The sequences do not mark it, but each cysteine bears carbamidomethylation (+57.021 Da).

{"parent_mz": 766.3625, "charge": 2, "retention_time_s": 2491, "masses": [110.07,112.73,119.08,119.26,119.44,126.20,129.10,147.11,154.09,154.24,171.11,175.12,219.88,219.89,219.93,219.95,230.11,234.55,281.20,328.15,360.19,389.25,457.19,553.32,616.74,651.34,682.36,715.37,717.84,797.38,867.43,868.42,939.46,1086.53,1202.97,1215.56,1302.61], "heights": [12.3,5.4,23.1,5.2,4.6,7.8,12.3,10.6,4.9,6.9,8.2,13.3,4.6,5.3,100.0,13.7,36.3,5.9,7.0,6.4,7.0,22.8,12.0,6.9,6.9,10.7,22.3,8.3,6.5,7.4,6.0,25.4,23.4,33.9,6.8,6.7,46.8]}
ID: TQSEFAADELHQR [0.99]
Matched intensity: 42%
Bonds covered: 9 of 12
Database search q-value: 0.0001
Source protein: glycogenin glucosyltransferase (Gyg, A0A0B4LFW5)
Position in protein: 295-307
Ions assigned:
ion	m/z
y1	175.12
y4	553.32
y5	682.36
y6	797.38
y7	868.42
y8	939.46
y9	1086.53
y10	1215.56
y11	1302.61
b2	230.11
immonium H	110.07

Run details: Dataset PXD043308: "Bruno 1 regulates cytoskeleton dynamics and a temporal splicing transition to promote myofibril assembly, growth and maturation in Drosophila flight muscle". In terms of species, the sample is from Drosophila melanogaster. The sample: material: flight muscle. Digestion enzyme: trypsin. The measurements used Q Exactive HF as the mass spectrometer and HCD for fragmentation.